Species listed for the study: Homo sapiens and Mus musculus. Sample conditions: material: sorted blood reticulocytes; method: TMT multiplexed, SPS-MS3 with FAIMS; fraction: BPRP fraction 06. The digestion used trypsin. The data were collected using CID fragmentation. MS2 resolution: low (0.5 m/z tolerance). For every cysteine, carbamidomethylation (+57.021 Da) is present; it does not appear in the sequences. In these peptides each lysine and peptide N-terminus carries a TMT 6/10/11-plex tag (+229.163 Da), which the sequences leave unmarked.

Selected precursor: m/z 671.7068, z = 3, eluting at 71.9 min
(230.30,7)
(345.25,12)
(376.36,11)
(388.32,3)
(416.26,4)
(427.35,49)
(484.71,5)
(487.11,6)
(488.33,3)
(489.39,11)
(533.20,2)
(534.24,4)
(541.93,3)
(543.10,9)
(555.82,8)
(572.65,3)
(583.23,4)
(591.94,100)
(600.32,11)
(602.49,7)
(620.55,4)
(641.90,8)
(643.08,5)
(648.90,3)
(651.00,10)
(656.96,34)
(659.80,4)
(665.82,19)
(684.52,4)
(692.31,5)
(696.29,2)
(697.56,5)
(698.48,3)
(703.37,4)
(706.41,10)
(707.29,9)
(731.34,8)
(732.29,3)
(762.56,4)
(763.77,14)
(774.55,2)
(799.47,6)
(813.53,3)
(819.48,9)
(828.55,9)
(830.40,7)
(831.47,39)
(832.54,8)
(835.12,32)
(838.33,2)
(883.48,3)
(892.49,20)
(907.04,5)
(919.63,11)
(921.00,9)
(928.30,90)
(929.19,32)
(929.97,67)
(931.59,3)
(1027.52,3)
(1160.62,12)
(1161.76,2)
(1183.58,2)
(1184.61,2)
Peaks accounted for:
b1: 345.25
y1: 376.36
b2: 416.26
y2: 489.39
y8²⁺: 541.93
b9²⁺: 591.94
b4: 600.32
y3: 602.49
b10²⁺: 620.55
y10²⁺: 641.90
p-H2O³⁺: 665.82
b12²⁺: 706.41
b5: 731.34
b5 M+1: 732.29
y12²⁺: 763.77
y5: 774.55
y13²⁺: 799.47
b14²⁺: 819.48
b6: 830.40
y6: 831.47
y6 M+1: 832.54
y14²⁺: 835.12
b7: 931.59
b8-H2O: 1027.52
y9: 1183.58
y9 M+1: 1184.61
Possible identities: {"DAALMVTNDGATILK + a sodium ion in place of a proton (+21.982 Da) (site open)": 0.90}
Protein match: T-complex protein 1 subunit beta (Cct2, P80314) | Observed mass: 2012.099 Da